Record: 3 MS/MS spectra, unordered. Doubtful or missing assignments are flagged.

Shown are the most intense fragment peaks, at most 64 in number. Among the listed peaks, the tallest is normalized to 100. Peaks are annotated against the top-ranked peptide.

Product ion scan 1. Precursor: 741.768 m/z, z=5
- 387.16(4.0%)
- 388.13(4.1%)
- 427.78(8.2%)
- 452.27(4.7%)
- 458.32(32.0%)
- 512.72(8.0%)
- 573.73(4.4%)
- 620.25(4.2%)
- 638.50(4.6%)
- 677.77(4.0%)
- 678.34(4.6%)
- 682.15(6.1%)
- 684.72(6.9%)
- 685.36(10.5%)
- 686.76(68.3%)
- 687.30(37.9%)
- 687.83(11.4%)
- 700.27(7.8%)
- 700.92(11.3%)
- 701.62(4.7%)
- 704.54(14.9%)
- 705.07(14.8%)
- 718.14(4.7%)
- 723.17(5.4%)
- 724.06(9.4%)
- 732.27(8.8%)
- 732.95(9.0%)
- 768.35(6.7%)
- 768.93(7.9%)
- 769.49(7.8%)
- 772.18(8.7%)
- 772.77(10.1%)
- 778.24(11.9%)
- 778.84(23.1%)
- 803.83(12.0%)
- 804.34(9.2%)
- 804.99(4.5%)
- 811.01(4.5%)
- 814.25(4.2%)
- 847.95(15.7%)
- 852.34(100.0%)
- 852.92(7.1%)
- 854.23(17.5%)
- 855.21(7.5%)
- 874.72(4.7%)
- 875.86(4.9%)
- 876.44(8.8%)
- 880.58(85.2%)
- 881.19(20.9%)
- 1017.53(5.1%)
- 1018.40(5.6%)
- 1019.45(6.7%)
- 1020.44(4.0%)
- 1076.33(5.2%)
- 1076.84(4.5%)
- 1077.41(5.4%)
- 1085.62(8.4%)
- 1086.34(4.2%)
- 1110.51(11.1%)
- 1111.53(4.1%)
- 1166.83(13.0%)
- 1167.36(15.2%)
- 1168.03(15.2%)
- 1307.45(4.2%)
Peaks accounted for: 852.34 = b(14)++; 1085.62 = y(18)-H2O++; 1110.51 = b(10)-NH3+; 1111.53 = b(10)-NH3+ iso1
Proposed peptide: LQVLDLQDVCENFWM(+15.99)VWSEAM(+15.99)ARGCFLNAKR
Confidence: tentative, 45%
Observed mass: 3703.804 Da

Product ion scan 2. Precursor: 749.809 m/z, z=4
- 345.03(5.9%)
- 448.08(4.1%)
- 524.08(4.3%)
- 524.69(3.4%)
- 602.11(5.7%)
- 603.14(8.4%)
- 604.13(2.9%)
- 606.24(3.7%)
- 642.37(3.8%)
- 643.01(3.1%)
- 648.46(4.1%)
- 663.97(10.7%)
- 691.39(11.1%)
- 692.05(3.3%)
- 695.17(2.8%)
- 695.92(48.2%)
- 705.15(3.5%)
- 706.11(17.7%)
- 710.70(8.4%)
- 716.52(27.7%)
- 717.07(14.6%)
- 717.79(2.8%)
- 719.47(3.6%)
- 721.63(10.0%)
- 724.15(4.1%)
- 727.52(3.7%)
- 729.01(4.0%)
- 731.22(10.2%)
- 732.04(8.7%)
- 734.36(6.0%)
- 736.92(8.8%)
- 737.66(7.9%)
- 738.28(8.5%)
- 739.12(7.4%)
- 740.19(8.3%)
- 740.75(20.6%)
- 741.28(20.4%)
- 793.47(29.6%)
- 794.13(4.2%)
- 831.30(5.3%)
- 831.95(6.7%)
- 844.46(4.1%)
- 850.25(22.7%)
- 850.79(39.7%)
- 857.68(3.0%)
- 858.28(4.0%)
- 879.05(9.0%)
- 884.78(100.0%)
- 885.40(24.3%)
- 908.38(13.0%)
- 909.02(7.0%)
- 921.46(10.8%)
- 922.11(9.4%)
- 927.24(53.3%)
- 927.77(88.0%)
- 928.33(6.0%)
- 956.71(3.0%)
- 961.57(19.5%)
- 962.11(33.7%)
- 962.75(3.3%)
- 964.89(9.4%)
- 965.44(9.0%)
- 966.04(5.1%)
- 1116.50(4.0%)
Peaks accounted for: 706.11 = y(18)+++; 793.47 = y(20)+++ +FD; 850.79 = y(22)+++ +GN; 884.78 = y(23)+++ +C; 927.77 = y(25)+++ +GA; 962.11 = y(26)+++ +C; 345.03 = b(4)+; 448.08 = b(5)+ +C; 908.38 = y(15)++ or y(24)+++; 921.46 = b(10)-NH3+ or y(25)-H2O+++
Proposed peptide: LCGACGNFDGDQTNDWHDSQEKPAMEK
Confidence: fairly confident, 90%
Theoretical neutral mass: 2995.2171 Da | Observed mass: 2995.207 Da

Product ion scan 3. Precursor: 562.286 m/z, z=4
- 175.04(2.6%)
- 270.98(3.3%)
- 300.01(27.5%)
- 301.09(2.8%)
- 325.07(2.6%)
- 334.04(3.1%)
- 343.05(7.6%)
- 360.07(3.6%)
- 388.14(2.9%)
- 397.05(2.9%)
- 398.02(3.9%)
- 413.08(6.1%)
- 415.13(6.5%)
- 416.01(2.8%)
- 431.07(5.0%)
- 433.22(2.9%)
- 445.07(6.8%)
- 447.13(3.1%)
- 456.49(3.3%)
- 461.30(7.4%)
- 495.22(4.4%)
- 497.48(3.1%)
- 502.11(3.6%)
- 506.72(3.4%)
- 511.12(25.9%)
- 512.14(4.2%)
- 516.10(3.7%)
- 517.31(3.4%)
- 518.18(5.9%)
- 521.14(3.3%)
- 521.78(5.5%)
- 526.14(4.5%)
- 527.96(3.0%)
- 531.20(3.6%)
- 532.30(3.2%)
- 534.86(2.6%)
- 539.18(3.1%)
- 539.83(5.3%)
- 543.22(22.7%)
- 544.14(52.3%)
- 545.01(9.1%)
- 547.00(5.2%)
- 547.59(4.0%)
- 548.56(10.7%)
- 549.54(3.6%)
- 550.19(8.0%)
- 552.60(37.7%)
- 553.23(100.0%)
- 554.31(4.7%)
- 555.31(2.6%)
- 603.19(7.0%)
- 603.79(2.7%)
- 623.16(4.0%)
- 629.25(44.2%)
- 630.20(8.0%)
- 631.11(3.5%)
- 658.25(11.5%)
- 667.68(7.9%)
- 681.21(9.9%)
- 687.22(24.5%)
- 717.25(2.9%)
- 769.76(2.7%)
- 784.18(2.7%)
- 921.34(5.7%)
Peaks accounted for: 175.04 = y(1)+ +R; 531.20 = y(4)+ +QDI; 681.21 = b(12)++; 687.22 = a(6)+
Proposed peptide: WNCSSHSKAFGRILQQDIR
Confidence: fairly confident, 90%
Theoretical neutral mass: 2245.1175 Da | Observed mass: 2245.115 Da

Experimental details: In terms of species, the sample is from Homo sapiens. enzyme=trypsin. The measurements were made on LTQ Orbitrap Velos. Fragment tolerance: 0.5 m/z.